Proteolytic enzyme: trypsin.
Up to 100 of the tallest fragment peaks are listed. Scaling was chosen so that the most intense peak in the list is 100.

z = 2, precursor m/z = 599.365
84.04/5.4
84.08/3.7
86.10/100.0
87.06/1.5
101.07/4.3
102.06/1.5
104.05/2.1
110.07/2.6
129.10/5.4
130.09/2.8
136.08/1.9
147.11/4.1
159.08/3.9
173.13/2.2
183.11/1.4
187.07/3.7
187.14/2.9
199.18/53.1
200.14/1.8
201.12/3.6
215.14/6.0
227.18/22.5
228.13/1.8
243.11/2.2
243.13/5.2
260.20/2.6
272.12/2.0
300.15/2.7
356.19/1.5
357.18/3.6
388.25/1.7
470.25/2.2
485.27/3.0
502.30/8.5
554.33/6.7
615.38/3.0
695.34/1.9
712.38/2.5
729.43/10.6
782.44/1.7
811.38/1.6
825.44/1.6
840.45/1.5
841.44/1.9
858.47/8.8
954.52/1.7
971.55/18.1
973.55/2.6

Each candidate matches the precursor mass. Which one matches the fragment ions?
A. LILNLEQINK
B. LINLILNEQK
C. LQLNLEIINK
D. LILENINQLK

D; LILENINQLK. The counts of b and y ions that match are 5 for A, 3 for B, 1 for C and 9 for D.

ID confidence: firm
Peak labels:
y1: 147.11
y2: 260.20
y3: 388.25
y4: 502.30
y5: 615.38
y6: 729.43
y7: 858.47
y8: 971.55
b2: 227.18
y1-18: 129.10
y1-17: 130.09
y4-17: 485.27
y7-18: 840.45
y7-17: 841.44
y8-17: 954.52
a2: 199.18
NI-28 internal: 200.14
LE-28 internal: 215.14
NI internal: 228.13
NQ internal: 243.11
LE internal: 243.13
INQ internal: 356.19
LEN internal: 357.18
E-18 immonium: 84.04
K-17 immonium: 84.08
L/I immonium: 86.10
N immonium: 87.06
Q immonium: 101.07
E immonium: 102.06